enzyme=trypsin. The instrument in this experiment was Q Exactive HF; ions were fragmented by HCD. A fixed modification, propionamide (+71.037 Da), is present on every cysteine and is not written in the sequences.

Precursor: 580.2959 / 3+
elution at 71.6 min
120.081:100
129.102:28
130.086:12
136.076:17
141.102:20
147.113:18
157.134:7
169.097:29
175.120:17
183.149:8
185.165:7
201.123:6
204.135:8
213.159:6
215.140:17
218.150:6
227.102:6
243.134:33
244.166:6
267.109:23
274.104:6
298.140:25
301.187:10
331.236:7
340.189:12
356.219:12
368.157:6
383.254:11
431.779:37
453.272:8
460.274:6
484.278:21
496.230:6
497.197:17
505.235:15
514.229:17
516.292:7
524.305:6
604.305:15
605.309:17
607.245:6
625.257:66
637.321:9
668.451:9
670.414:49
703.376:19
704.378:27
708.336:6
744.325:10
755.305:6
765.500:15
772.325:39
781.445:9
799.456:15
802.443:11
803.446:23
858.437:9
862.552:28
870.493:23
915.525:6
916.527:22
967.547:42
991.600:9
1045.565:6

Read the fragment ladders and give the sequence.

The 3+ precursor ion, m/z 580.2959, has neutral mass 1737.866 Da.

y series (read from the C-terminus; start 19.018, water plus a proton):
y1 147.113: +128.095 = K
y2 218.150: +71.037 = A
y3 331.236: +113.086 = L/I
y4 460.274: +129.038 = E
y6 670.414: +210.140 = maybe L/I + P; order not shown
y7 799.456: +129.042 = E
y8 870.493: +71.037 = A
y9 967.547: +97.054 = P
From the last y ion to the intact peptide (MH+): 771.33 = an unread stretch

b series | from N-terminus | start H+ (1.007):
b2 267.109: +266.102 = maybe E + H; order not shown
b3 368.157: +101.048 = T
b4 497.197: +129.040 = E
b5 625.257: +128.060 = Q
b6 772.325: +147.068 = F

These steps get as far as (266.102 Da)TEQFPAE(210.140 Da)ELAK, leaving the gaps open. Mass does not tell L from I, so L stands for either.

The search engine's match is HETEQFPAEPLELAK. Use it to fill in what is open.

266.102 = HE (calculated 266.102)
210.140 = PL (calculated 210.137)
The peptide's calculated mass is 1737.857 Da.

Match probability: 0.99
Peaks accounted for: {"imm F": 120.081, "y1-H2O": 129.102, "y1-NH3": 130.086, "internal PA-CO": 141.102, "y1": 147.113, "internal PA": 169.097, "y2-NH3": 201.123, "internal LE-CO": 215.140, "y2": 218.150, "internal EP": 227.102, "internal LE": 243.134, "b2": 267.109, "internal PAE": 298.140, "y3": 331.236, "internal EPL": 340.189, "internal LEL": 356.219, "b3": 368.157, "internal PLEL": 453.272, "y4": 460.274, "y9²⁺": 484.278, "b4": 497.197, "internal PLELA": 524.305, "b5-H2O": 607.245, "b5": 625.257, "internal PAEPLE": 637.321, "y6": 670.414, "b6-NH3": 755.305, "b6": 772.325, "y7-H2O": 781.445, "y7": 799.456, "y8": 870.493, "y9": 967.547}